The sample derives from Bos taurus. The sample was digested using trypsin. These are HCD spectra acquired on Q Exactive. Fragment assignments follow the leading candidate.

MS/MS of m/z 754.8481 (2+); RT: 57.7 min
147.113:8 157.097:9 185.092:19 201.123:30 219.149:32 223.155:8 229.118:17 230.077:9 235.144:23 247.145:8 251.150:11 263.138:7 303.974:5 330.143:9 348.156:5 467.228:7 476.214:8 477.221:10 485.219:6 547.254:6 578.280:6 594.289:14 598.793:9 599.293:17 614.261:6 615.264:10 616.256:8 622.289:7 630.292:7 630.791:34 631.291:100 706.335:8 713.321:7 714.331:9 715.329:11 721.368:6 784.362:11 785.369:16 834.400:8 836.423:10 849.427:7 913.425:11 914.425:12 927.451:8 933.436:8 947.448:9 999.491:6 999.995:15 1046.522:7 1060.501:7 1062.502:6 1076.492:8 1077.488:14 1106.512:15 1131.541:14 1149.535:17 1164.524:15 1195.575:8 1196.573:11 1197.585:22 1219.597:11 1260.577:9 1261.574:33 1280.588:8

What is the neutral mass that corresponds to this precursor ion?
Take the m/z, subtract 1.00728, multiply what remains by 2, and you get 1507.682 Da.

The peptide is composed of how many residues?
The peptide has 13 residues.

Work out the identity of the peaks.
y1 147.113, y5 578.280, y6 706.335, y7 834.400, y9 1062.502, y10 1149.535, y11 1280.588, b2 229.118, a2 201.123

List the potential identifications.
DIMSDLQQTNSEK 99%
Further peaks fit a co-eluting peptide: FVPSYQAVEYM[Oxidation]R [z=2] - b2 247.145, y3 485.219, b5 594.289, y4 614.261, y6 784.362